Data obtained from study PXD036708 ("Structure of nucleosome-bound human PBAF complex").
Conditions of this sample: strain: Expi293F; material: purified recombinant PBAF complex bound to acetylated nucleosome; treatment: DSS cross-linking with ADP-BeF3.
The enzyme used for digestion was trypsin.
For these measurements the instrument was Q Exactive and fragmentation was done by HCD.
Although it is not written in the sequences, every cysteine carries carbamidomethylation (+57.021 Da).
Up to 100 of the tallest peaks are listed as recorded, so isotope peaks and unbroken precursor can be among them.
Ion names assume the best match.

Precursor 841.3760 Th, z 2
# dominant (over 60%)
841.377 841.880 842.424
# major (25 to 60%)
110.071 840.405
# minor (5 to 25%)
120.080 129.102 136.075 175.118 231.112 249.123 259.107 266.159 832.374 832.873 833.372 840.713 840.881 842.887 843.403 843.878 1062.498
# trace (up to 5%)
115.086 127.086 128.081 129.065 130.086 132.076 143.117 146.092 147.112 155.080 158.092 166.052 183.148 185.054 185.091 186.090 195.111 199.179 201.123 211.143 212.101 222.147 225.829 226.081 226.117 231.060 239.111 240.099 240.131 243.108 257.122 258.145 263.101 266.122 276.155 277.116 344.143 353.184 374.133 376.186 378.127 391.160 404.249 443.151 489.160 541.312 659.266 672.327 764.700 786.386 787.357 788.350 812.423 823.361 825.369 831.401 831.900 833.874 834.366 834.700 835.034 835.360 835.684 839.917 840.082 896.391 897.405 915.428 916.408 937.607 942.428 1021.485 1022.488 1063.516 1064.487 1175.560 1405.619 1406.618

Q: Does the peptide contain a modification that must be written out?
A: No reportable modification.

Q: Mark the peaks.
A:
147.11 y1
276.16 y2
404.25 y3
541.31 y4
786.39 y6
915.43 y7
1062.50 y8
1175.56 y9
1405.62 y11
277.12 b2
129.10 y1-H2O
130.09 y1-NH3
258.15 y2-H2O
897.41 y7-H2O
259.11 b2-H2O
374.13 b3-H2O
489.16 b4-H2O
249.12 a2
832.37 precursor-H2O++
841.38 precursor++
344.14 internal DDL
376.19 internal DLF
378.13 internal FDD
391.16 internal FEN
110.07 immonium H
120.08 immonium F
832.87 precursor-H2O++ iso1
833.37 precursor-H2O++ iso2
833.87 precursor-H2O++ iso3
841.88 precursor++ iso1
1406.62 y11 iso1

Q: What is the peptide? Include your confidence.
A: EFDDLFENMHKEK, firm, 99%

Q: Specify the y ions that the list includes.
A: y1, y2, y3, y4, y6, y7, y8, y9 and y11.